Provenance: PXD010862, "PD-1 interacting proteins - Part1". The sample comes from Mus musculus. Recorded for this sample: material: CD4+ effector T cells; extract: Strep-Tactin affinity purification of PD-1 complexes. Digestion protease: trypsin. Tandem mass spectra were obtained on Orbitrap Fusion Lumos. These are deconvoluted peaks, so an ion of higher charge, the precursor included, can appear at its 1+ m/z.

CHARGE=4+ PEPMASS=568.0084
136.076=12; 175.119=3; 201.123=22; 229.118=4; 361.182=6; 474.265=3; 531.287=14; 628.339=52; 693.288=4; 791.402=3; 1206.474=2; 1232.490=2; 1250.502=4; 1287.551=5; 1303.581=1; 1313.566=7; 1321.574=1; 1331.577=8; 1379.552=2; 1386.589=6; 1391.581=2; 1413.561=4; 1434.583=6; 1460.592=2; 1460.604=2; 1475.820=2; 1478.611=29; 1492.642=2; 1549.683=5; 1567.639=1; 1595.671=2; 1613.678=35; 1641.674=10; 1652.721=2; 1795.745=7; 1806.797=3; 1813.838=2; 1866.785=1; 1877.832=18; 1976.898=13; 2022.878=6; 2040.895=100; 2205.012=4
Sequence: not identified